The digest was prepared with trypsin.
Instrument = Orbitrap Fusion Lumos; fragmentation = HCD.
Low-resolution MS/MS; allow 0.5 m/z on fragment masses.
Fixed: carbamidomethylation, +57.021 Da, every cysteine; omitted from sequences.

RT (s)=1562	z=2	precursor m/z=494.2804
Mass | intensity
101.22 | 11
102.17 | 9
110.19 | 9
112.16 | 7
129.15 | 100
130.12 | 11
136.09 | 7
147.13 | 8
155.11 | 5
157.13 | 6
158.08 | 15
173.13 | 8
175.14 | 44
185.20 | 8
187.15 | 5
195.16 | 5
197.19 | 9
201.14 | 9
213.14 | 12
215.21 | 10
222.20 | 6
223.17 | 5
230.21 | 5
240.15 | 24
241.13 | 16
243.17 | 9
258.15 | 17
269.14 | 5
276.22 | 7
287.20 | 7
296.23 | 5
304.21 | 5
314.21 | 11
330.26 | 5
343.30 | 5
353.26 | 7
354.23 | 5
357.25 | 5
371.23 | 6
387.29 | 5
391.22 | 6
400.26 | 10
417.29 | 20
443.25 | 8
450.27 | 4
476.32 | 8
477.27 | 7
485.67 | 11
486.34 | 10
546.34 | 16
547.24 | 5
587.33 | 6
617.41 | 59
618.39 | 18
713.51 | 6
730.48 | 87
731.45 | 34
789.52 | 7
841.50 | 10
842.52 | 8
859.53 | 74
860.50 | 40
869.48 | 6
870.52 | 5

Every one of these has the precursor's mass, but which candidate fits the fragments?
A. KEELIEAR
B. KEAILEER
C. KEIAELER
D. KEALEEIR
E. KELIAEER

KEIAELER, option C.

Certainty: very strong
Peak annotations:
- 101.22: a1
- 157.13: y1-H2O
- 158.08: y1-NH3
- 175.14: y1
- 230.21: a2
- 240.15: b2-H2O
- 258.15: b2
- 287.20: y2-NH3
- 304.21: y2
- 343.30: a3
- 353.26: b3-H2O
- 371.23: b3
- 400.26: y3-NH3
- 417.29: y3
- 546.34: y4
- 547.24: y4 iso1
- 617.41: y5
- 618.39: y5 iso1
- 713.51: y6-NH3
- 730.48: y6
- 731.45: y6 iso1
- 841.50: y7-H2O
- 859.53: y7
- 860.50: y7 iso1